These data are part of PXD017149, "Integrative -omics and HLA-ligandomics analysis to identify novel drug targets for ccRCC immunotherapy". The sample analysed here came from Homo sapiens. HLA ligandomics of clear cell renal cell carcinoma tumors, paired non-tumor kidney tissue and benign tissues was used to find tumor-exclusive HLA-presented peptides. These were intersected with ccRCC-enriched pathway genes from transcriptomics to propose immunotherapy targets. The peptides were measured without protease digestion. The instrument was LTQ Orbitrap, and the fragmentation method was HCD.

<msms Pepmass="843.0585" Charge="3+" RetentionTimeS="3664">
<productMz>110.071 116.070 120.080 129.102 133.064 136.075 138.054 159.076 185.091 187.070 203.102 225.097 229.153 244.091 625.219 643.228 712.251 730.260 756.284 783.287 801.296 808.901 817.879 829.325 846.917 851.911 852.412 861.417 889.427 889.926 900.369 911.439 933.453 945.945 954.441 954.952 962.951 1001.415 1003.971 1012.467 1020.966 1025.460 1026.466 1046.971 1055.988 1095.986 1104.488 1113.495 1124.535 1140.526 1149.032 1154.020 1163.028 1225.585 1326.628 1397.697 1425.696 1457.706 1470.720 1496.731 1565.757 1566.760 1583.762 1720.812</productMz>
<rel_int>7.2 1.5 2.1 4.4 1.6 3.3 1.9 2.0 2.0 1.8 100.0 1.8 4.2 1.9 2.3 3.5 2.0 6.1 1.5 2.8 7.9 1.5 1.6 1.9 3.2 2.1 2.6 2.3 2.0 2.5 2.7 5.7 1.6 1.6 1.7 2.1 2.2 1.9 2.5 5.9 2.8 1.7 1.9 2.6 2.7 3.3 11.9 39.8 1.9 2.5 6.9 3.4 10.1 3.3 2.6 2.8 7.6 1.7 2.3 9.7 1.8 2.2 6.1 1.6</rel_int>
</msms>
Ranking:
#1 GEDQYYLRVTTVASHTSDSDVPS 99%
Mods: none
Mass error: +1.0 ppm
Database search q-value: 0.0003
Explained peaks: 110.071 (immonium H), 136.075 (immonium Y), 159.076 (a(2)+), 185.091 (y(2)-H2O+), 187.070 (b(2)+), 203.102 (y(2)+), 225.097 (internal-SH), 244.091 (internal-DQ), 756.284 (b(6)+), 851.911 (b(15)-H2O++), 852.412 (b(15)-H2O++ 13C), 911.439 (b(16)++), 945.945 (b(17)-H2O++), 954.952 (b(17)++), 1012.467 (b(18)++), 1025.460 (b(8)+), 1026.466 (b(8)+ 13C), 1046.971 (b(19)-H2O++), 1055.988 (b(19)++), 1104.488 (b(20)-H2O++), 1113.495 (b(20)++), 1124.535 (b(9)+), 1154.020 (b(21)-H2O++), 1163.028 (b(21)++), 1225.585 (b(10)+), 1326.628 (b(11)+), 1397.697 (a(12)+), 1425.696 (b(12)+), 1496.731 (b(13)+), 1565.757 (b(14)-H2O+), 1566.760 (b(14)-H2O+ 13C), 1583.762 (b(14)+), 1720.812 (b(15)+)